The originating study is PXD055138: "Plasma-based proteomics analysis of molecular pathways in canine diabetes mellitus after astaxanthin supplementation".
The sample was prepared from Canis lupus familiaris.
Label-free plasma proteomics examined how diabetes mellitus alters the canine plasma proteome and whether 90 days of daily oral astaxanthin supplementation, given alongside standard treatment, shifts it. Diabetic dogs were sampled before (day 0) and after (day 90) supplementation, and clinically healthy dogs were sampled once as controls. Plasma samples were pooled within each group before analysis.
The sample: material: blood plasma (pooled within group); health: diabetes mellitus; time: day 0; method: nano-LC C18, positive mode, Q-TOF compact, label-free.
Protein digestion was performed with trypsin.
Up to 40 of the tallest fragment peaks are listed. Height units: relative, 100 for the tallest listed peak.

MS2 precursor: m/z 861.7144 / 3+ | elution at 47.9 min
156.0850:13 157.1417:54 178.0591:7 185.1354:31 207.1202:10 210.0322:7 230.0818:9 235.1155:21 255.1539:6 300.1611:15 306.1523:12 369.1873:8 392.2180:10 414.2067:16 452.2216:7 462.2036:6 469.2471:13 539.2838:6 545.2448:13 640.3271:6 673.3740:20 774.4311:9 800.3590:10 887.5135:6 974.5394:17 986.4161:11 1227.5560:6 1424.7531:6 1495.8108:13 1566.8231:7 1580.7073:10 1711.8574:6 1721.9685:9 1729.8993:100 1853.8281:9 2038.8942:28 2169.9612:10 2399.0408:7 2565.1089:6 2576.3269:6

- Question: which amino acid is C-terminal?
  It is histidine (H).

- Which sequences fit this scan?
  ALDNMGQC(+57.02)LHSELQDAC(+57.02)TFHVH, high

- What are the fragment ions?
  156.0850 y(1)
255.1539 y(2)
392.2180 y(3)
539.2838 y(4)
640.3271 y(5)
800.3590 y(6)
986.4161 y(8)
1580.7073 y(13)
1853.8281 y(15)
2038.8942 y(17)
2169.9612 y(18)
2399.0408 y(20)
185.1354 b(2)
300.1611 b(3)
414.2067 b(4)
545.2448 b(5)
1227.5560 b(11)
157.1417 a(2)

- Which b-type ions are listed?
  b2, b3, b4, b5 and b11.

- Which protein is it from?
  Transferrin-like domain-containing protein (INHCA, A0A8C0TJG6), residues 678 to 699.

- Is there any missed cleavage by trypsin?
  Zero missed sites.